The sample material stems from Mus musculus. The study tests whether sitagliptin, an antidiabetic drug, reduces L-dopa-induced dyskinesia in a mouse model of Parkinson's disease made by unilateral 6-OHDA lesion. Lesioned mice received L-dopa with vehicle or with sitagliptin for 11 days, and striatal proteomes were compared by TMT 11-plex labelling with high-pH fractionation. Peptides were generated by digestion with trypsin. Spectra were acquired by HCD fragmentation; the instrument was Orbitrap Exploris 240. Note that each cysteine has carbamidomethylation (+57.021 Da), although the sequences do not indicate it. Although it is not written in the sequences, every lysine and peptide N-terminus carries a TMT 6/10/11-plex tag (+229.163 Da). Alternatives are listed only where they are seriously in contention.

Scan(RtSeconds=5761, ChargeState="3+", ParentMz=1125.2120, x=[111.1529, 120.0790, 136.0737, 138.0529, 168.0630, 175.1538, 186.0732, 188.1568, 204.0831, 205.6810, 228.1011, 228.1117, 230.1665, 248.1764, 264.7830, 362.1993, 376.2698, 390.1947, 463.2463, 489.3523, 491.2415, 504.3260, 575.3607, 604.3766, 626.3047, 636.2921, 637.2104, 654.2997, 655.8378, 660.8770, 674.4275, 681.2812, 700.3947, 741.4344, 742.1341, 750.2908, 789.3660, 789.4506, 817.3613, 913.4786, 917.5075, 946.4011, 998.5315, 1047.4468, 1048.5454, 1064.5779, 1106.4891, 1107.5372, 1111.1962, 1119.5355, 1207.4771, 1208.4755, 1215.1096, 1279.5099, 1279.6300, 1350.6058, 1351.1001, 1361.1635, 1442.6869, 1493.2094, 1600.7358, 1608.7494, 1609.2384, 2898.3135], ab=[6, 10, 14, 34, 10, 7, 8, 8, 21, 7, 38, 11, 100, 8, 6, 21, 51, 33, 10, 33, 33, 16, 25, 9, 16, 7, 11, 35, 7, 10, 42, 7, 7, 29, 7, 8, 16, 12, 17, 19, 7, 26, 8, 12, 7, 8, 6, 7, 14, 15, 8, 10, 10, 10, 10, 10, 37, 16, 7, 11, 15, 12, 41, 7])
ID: CTYYETCATYGLNVERVFQDVAQK
Estimated probability: 99%
Molecular formula: C143[13C]8H231N35[15N]2O46S2 | Theoretical neutral mass: 3372.6524 Da | Error: -11.3 ppm | Matched intensity: 52% | Backbone bonds with an ion: 15 of 23 | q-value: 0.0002 | Observed mass: 3372.614 Da | Order not shown by the fragments: T9-V17
Annotation: 120.08 = imm(F), 136.07 = imm(Y), 230.17 = intact tag, 362.20 = a(1), 376.27 = y(1), 390.19 = b(1), 463.25 = a(2), 491.24 = b(2), 504.33 = y(2), 575.36 = y(3), 626.30 = a(3), 636.29 = b(3)-H2O, 654.30 = b(3), 674.43 = y(4), 789.37 = a(4), 789.45 = y(5), 817.36 = b(4), 917.51 = y(6), 946.40 = b(5), 1047.45 = b(6), 1048.55 = y(16)^2+, 1064.58 = y(7), 1119.54 = parent-NH3^3+, 1207.48 = b(7), 1208.48 = b(7) 13C, 1350.61 = b(20)^2+